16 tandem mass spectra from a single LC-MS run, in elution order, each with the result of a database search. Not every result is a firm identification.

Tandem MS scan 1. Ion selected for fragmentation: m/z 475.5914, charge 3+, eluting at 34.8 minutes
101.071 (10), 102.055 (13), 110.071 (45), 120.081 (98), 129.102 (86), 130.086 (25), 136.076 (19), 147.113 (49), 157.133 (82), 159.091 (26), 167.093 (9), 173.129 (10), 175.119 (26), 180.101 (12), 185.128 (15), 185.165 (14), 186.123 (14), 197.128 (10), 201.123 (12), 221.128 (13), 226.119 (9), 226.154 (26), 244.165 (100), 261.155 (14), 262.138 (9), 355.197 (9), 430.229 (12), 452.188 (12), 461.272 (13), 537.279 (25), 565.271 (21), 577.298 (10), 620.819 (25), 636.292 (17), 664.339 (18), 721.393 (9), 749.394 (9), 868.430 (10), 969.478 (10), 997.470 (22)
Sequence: ALAEH[Carbamidomethyl]GIVFGEPK, about even; ALAE[Carbamidomethyl]HGIVFGEPK, less likely
What each peak is for the leading candidate:
102.06: immonium E
110.07: immonium H
120.08: immonium F
129.10: y1-H2O
130.09: y1-NH3
147.11: y1
157.13: a2
185.13: b2
226.15: y2-H2O
244.17: y2
355.20: y3-H2O
430.23: y4
452.19: internal AEH[Carbamidomethyl]G
577.30: y5
620.82: y11(2+)
721.39: a7
749.39: b7

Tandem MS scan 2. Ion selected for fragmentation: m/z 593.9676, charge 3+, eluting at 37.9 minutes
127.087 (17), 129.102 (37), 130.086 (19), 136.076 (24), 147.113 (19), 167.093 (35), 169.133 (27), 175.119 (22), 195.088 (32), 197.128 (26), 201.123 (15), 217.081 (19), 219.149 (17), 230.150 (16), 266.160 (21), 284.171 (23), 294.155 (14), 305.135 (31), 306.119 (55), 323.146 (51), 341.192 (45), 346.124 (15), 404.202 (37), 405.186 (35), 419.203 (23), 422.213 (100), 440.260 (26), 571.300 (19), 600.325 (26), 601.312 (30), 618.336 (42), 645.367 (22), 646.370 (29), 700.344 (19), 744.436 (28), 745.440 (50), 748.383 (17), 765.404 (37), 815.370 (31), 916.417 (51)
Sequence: [Carbamidomethyl]-QHVPVFVTDEMVGHK, about even; QH[Carbamidomethyl]VPVFVTDEMVGHK, less likely
What each peak is for the leading candidate:
129.10: y1-H2O
130.09: y1-NH3
147.11: y1
167.09: internal GH-CO
169.13: internal VP-CO
195.09: internal GH
197.13: internal VP
201.12: internal VT
217.08: internal TD
266.16: y2-H2O
284.17: y2
294.16: internal VGH
305.14: b2-H2O
306.12: b2-NH3
323.15: b2
341.19: y3
346.12: internal TDE
404.20: b3-H2O
405.19: b3-NH3
422.21: b3
440.26: y4
571.30: y5
600.33: b5-H2O
601.31: b5-NH3
618.34: b5
700.34: y6
748.38: b6-NH3
765.40: b6
815.37: y7
916.42: y8

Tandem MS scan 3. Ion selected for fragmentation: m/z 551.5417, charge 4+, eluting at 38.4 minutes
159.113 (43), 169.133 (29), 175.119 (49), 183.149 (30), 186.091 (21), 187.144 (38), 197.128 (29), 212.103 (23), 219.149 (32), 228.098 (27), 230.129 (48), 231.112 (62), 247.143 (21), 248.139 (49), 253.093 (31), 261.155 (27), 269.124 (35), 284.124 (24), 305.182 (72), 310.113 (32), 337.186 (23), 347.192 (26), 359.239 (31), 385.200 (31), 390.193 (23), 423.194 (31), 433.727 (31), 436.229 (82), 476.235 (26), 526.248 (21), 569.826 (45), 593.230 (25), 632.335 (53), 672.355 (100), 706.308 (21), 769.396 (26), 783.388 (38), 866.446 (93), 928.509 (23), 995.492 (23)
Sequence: GSTLLGHDPADPLKQPVEAEK via the M+1 peak, highly likely
Chemical formula: C96H156N26O33
Theoretical neutral mass: 2201.1328 Da
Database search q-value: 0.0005
Stretches of unproven order: G1-D11, P12-L13, K14-Q15, P16-V17, A19-K21
What each peak is:
228.10: b3-H2O
347.19: y3
476.24: y4
569.83: y10(2+)
672.36: y6
783.39: y7-NH3
928.51: y8

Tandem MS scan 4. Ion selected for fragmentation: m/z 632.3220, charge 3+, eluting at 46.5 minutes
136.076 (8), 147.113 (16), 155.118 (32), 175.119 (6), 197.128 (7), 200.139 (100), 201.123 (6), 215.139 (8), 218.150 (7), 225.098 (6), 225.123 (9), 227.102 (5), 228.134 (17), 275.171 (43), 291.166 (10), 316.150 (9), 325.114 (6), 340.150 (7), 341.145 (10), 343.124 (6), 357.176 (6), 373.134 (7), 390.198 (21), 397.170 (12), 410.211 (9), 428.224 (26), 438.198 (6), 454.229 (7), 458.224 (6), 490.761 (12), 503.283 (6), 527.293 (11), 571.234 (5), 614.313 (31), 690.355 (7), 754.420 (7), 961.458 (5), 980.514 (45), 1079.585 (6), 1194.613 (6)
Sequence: [Carbamidomethyl]-GIEGSSLDVPENIVHSGK, more likely than not
What each peak is:
147.11: y1
197.13: internal VP
200.14: a2
201.12: internal SL
225.10: internal HS
227.10: internal PE
228.13: b2
291.17: y3
316.15: internal SLD
341.15: internal PEN
357.18: b3
410.21: y4-H2O
428.22: y4
454.23: internal PENI
490.76: y9(2+)
527.29: y5
690.36: internal PENIVH
754.42: y7
980.51: y9
1079.59: y10
1194.61: y11

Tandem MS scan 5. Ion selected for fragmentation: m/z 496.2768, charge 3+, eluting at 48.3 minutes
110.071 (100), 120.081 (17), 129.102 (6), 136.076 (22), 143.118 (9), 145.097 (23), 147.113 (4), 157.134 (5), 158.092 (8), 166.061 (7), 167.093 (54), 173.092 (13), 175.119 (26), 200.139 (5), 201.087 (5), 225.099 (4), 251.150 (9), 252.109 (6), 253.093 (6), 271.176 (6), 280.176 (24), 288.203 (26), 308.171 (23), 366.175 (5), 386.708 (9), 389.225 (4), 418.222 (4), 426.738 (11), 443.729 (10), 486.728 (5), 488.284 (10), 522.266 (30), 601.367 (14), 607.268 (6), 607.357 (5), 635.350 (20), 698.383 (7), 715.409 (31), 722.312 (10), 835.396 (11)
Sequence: [Carbamidomethyl]-HIVDIHNLAELR, about even; H[Carbamidomethyl]IVDIHNLAELR, less likely
What each peak is for the leading candidate:
110.07: immonium H
158.09: y1-NH3
167.09: a1
173.09: internal AE-CO
175.12: y1
201.09: internal AE
251.15: internal IH
252.11: internal HN
271.18: y2-NH3
280.18: a2
288.20: y2
308.17: b2
366.18: internal DIH
386.71: b6(2+)
389.23: b3-H2O
418.22: y7-NH3(2+)
426.74: y7(2+)
443.73: b7(2+)
488.28: y4
522.27: b4
601.37: y5
607.36: a5
635.35: b5
698.38: y6-NH3
715.41: y6

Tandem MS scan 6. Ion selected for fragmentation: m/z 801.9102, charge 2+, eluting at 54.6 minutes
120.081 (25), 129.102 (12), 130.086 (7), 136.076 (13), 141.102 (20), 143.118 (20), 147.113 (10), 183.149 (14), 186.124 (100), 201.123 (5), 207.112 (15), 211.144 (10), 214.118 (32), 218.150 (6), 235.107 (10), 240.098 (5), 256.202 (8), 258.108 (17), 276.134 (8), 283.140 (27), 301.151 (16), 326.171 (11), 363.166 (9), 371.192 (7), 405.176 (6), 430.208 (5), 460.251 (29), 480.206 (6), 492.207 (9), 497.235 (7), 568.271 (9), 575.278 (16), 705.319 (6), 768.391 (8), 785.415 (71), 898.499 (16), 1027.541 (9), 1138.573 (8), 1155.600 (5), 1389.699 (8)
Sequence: [Carbamidomethyl]-GVSFQELPIDGNAAK, more likely than not
What each peak is:
120.08: immonium F
129.10: y1-H2O
130.09: y1-NH3
147.11: y1
183.15: internal LP-CO
186.12: a2
201.12: y2-NH3
207.11: internal SF-CO
211.14: internal LP
214.12: b2
218.15: y2
235.11: internal SF
240.10: internal QE-H2O
258.11: internal QE
276.13: internal FQ
283.14: b3-H2O
301.15: b3
326.17: internal PID
363.17: internal SFQ
371.19: internal QEL
405.18: internal FQE
430.21: b4-H2O
460.25: y5
492.21: internal SFQE
497.24: internal PIDGN
568.27: internal PIDGNA
575.28: y6
705.32: b6
768.39: y8-NH3
785.42: y8
898.50: y9
1027.54: y10
1138.57: y11-NH3
1155.60: y11
1389.70: y13

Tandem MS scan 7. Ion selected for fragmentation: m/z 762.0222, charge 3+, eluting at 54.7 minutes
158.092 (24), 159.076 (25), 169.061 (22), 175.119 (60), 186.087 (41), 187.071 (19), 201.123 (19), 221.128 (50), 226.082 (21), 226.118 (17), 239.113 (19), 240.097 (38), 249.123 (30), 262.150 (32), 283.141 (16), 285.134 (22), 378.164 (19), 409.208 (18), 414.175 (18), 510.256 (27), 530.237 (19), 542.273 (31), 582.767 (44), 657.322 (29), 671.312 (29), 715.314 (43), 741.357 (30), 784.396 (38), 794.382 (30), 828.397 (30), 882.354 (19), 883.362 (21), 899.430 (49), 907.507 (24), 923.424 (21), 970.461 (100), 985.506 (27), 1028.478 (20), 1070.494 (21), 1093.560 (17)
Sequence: SASFHGQLAENAFEHFTFDK via the M+1 peak, almost certain
Chemical formula: C104H143N27O32
Theoretical neutral mass: 2282.0392 Da
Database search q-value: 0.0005
Stretches of unproven order: S1-A2, S3-H5, G6-Q7, N11-A12, F18-K20
What each peak is:
159.08: b2
409.21: y3
414.18: internal FEH
510.26: y4
530.24: b5
657.32: y5
715.31: b7
794.38: y6
828.40: b8
899.43: b9
923.42: y7
1028.48: b10
1070.49: y8

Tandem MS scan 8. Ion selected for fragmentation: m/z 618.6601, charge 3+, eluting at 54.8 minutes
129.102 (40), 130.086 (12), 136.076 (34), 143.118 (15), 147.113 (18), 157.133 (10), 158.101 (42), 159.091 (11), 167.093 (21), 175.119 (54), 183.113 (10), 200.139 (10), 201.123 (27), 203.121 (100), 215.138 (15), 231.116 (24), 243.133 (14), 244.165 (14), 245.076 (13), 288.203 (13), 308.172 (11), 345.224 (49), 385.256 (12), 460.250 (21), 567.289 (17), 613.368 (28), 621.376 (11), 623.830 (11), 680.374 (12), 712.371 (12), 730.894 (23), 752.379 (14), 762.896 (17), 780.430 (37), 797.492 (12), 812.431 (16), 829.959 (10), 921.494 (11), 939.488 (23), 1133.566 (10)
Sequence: MVVTLIH[Carbamidomethyl]PIAM[Oxidation]DDGLR, less likely
What each peak is:
175.12: y1
203.12: a2
231.12: b2
288.20: y2
345.22: y3
460.25: y4
680.37: y12-CH4SO(2+)
712.37: y12(2+)
730.89: y13-CH4SO(2+)
762.90: y13(2+)
780.43: y14-CH4SO(2+)
812.43: y14(2+)
939.49: y9-CH4SO
1133.57: y10-CH4SO

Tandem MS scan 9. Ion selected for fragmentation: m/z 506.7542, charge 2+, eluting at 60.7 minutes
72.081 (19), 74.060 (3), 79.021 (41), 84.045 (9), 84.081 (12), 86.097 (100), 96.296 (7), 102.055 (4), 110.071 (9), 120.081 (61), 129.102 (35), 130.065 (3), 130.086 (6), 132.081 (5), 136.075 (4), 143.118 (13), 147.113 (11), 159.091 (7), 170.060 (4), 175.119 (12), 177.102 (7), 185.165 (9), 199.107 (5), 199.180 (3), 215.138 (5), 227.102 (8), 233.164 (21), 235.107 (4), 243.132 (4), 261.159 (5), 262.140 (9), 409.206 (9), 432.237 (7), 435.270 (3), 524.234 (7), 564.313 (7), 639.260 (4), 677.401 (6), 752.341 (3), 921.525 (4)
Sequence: LFIDN[Deamidated]FDK, highly likely
Chemical formula: C48H69N9O15
Theoretical neutral mass: 1011.4913 Da
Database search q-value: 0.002
Stretches of unproven order: L1-F2
What each peak is:
84.08: immonium K-NH3
86.10: immonium L/I
120.08: immonium F
129.10: y1-H2O
130.09: y1-NH3
147.11: y1
233.16: a2
261.16: b2
262.14: y2
409.21: y3
524.23: y4
639.26: y5
752.34: y6

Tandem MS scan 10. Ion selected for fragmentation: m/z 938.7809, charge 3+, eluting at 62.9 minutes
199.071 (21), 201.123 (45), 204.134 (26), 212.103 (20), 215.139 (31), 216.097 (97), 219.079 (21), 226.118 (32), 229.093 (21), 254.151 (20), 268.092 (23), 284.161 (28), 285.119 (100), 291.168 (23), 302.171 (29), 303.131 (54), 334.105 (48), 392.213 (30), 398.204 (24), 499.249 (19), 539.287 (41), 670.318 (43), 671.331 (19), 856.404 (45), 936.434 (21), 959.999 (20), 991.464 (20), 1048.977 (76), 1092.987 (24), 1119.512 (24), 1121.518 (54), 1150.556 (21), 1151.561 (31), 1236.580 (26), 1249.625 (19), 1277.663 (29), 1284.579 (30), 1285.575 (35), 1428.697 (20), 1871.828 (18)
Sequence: SQSITLSPQGSENSLYAGHWMFTSGK via the M+1 peak, highly likely
Chemical formula: C123H185N33O41S
Theoretical neutral mass: 2812.3126 Da
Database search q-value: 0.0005
Stretches of unproven order: S1-Q2, I4-S7, P8-Q9, G10-L15, A17-H19, G25-K26
What each peak is:
199.07: b2-NH3
201.12: internal SI
204.13: y2
215.14: internal IT
216.10: b2
226.12: internal PQ
284.16: internal SIT-H2O
285.12: b3-H2O
291.17: y3
302.17: internal SIT
303.13: b3
392.21: y4
398.20: b4-H2O
499.25: b5-H2O
539.29: y5
670.32: y6
856.40: y7
936.43: y17(2+)
991.46: y18-H2O(2+)
1048.98: y19(2+)
1121.52: y10
1284.58: y11
1285.58: y11 isotope
1871.83: y17

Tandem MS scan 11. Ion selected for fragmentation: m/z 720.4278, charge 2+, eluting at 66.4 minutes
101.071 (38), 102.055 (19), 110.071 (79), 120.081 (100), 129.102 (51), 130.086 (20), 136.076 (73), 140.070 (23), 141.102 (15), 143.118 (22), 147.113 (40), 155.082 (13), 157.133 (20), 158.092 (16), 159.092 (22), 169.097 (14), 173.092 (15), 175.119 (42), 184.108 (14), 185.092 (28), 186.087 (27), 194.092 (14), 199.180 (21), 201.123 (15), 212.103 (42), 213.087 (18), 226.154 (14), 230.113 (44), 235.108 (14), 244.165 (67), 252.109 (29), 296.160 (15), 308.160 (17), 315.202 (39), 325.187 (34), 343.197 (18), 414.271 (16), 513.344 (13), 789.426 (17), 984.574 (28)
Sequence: QTLLGN[Deamidated]SLVVVAPK, highly likely
Chemical formula: C65H114N16O20
Theoretical neutral mass: 1438.8395 Da
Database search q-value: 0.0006
Stretches of unproven order: Q1-T2, G5-V9
What each peak is:
101.07: a1
129.10: y1-H2O
130.09: y1-NH3
147.11: y1
212.10: b2-H2O
213.09: b2-NH3
226.15: y2-H2O
230.11: b2
244.17: y2
315.20: y3
325.19: b3-H2O
343.20: b3
414.27: y4
513.34: y5
984.57: y10

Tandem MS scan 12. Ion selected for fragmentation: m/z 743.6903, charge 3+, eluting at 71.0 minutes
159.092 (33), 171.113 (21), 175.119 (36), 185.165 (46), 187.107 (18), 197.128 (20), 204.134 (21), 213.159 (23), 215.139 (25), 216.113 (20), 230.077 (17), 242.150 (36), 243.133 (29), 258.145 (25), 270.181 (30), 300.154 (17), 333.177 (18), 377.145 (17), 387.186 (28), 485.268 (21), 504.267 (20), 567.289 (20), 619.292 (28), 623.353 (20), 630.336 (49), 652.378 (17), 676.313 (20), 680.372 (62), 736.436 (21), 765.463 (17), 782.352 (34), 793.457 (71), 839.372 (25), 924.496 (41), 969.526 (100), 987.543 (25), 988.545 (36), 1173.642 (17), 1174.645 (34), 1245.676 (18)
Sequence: [Carbamidomethyl]-ALSHTLLMFDNFYDVEEK, less likely
What each peak is:
242.15: b2
258.15: y2-H2O
377.15: internal FDN
387.19: y3-H2O
504.27: y4
567.29: b5
619.29: y5
652.38: a6
680.37: b6
765.46: a7
782.35: y6
793.46: b7
924.50: b8

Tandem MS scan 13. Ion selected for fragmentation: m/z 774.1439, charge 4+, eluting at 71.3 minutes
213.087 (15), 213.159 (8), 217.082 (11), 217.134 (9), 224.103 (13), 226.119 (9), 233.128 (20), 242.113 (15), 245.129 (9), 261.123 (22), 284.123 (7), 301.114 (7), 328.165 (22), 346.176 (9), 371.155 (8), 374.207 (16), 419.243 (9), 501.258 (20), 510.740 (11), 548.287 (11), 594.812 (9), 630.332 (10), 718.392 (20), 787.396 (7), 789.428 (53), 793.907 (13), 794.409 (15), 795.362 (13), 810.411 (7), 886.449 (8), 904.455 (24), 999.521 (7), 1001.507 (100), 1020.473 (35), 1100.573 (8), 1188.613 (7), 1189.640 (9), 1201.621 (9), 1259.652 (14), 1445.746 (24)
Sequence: ATSEPYLVEAHIGAHAPFTVPDAGLEMLR via the M+1 peak, highly likely
Chemical formula: C139H214N36O42S
Theoretical neutral mass: 3091.5437 Da
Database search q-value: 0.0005
Stretches of unproven order: A1-A16, P17-F18, G24-L25, M27-R29
What each peak is:
213.09: internal PD
213.16: internal LV
217.08: internal SE
217.13: internal PF-CO
233.13: internal PY-CO
242.11: b3-H2O
245.13: internal PF
261.12: internal PY
284.12: internal PDA
328.17: internal PFT-H2O
346.18: internal PFT
371.16: b4-H2O
374.21: internal PYL
419.24: y3
501.26: y9(2+)
548.29: y4
718.39: y6
789.43: y7
886.45: y8-H2O
904.46: y8
1001.51: y9
1100.57: y10
1201.62: y11
1445.75: y13

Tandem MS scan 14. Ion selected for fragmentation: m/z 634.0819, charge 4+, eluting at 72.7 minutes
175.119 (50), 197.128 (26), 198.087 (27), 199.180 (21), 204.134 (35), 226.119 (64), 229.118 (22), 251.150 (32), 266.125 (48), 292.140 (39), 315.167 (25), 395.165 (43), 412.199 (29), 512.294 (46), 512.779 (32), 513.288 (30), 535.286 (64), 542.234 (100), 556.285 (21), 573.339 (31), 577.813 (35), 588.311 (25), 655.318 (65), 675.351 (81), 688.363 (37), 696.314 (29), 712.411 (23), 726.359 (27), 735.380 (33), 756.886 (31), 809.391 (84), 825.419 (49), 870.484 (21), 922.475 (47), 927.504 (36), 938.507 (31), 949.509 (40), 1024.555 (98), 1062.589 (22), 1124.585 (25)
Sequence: LPH[Carbamidomethyl]FEQLVYPQWLHDLQQGK, less likely; [Carbamidomethyl]-LPHFEQLVYPQWLHDLQQGK, less likely
What each peak is for the leading candidate:
204.13: y2
315.17: y3-NH3
412.20: internal PQW
573.34: y5
675.35: y11(2+)
688.36: y6
696.31: internal PH[Carbamidomethyl]FEQ
756.89: y12(2+)
809.39: b6
825.42: y7
922.48: b7
938.51: y8
1124.59: y9

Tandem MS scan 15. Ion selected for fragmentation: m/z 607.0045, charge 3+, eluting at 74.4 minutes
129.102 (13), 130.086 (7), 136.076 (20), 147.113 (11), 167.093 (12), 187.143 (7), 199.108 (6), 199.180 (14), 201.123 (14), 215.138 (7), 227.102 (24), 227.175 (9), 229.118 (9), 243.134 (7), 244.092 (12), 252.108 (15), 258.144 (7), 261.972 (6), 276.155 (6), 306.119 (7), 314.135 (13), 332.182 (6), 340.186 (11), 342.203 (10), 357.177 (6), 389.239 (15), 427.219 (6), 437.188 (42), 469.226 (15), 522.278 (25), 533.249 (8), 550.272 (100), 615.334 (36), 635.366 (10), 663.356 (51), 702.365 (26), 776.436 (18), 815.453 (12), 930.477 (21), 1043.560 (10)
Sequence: [Carbamidomethyl]-HGANLILLDISPEIEK, about even; H[Carbamidomethyl]GANLILLDISPEIEK, less likely
What each peak is for the leading candidate:
129.10: y1-H2O
130.09: y1-NH3
147.11: y1
167.09: a1
199.11: internal PE-CO
199.18: internal LI-CO
201.12: internal IS
215.14: internal EI-CO
227.10: internal PE
227.18: internal LI
229.12: internal LD
243.13: internal EI
252.11: b2
258.14: y2-H2O
276.16: y2
314.14: internal SPE
332.18: b6(2+)
340.19: internal PEI
342.20: internal LLD
389.24: y3
427.22: internal ISPE
437.19: b4
469.23: internal PEIE
522.28: y9(2+)
533.25: b5-NH3
550.27: b5
615.33: y5
635.37: y11(2+)
663.36: b6
702.37: y6
776.44: b7
815.45: y7
930.48: y8
1043.56: y9

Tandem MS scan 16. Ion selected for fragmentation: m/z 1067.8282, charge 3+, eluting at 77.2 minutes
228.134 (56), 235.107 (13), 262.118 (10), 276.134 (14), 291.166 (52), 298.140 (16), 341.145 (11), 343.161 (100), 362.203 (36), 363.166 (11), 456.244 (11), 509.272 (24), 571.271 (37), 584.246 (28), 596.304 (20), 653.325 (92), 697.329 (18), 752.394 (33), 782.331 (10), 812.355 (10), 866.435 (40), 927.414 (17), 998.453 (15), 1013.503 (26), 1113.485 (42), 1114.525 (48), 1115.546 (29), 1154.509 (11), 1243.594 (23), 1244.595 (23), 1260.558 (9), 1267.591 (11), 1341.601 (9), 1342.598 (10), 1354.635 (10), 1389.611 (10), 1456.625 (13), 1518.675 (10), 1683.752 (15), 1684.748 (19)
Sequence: [Carbamidomethyl]-VADLDPSFHDLTEADFQETFNVGSFASGK, more likely than not
What each peak is:
228.13: b2
235.11: internal SF
262.12: internal FN
276.13: internal FQ
291.17: y3
343.16: b3
362.20: y4
363.17: internal TFN
456.24: b4
509.27: y5
571.27: b5
584.25: internal PSFHD
596.30: y6
653.33: y7
697.33: internal PSFHDL
752.39: y8
866.44: y9
1013.50: y10
1154.51: b10
1243.59: y12
1244.60: y12 isotope
1267.59: b11
1354.64: y13-NH3
1683.75: b15
1684.75: b15 isotope

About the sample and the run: Organism: Escherichia coli. Enzyme used for proteolysis: trypsin. Instrument and fragmentation method: Q Exactive, HCD.